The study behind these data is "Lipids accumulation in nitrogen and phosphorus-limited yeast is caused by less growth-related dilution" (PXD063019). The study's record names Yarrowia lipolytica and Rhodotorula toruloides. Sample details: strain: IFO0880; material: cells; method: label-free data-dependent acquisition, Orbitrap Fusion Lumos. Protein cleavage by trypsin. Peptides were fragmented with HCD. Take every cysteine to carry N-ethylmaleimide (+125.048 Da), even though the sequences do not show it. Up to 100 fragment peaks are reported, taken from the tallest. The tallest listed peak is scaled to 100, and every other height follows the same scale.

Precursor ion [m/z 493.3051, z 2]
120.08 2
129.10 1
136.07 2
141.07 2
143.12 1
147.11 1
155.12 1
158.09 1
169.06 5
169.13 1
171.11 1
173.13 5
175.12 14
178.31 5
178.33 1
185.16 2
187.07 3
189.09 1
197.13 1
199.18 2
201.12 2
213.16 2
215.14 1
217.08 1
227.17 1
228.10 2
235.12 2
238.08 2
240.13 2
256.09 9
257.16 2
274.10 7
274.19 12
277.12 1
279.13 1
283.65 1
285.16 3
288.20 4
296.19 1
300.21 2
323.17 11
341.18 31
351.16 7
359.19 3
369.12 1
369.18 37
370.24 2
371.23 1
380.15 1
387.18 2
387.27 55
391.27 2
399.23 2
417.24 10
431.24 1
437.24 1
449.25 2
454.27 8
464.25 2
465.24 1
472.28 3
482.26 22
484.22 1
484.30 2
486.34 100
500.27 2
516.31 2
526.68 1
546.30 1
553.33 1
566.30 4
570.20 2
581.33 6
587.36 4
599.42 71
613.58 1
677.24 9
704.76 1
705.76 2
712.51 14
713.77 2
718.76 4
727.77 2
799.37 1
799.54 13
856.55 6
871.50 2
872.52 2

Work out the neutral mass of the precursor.
Take the m/z, subtract 1.00728, multiply what remains by 2, and you get 984.596 Da.

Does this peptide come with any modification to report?
No modifications to list.

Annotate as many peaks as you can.
m/z 158.09: y1-NH3+
m/z 169.06: b2-H2O+
m/z 173.13: int SL-CO
m/z 175.12: y1+
m/z 185.16: int LV-CO
m/z 187.07: b2+
m/z 199.18: int LL-CO
m/z 201.12: int SL
m/z 213.16: int LV
m/z 227.17: int LL
m/z 256.09: b3-H2O+
m/z 257.16: y2-NH3+
m/z 274.10: b3+
m/z 274.19: y2+
m/z 300.21: y5++
m/z 359.19: a4+
m/z 369.18: b4-H2O+
m/z 370.24: y3-NH3+
m/z 371.23: int GSLL
m/z 387.18: b4+
m/z 387.27: y3+
m/z 391.27: y7-H2O++
m/z 472.28: a5+
m/z 482.26: b5-H2O+
m/z 484.30: precursor-H2O++
m/z 486.34: y4+
m/z 500.27: b5+
m/z 581.33: b6-H2O+
m/z 599.42: y5+
m/z 712.51: y6+
m/z 799.54: y7+
m/z 856.55: y8+

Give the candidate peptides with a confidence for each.
EGSLLVLVR - 0.99

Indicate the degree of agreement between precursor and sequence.
Error -1.1 ppm vs. calculated m/z 493.3057.

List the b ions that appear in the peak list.
b2, b3, b4 and b5.

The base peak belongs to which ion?
m/z 486.34, ion y4+, the last 4 residues (VLVR), charge 1+.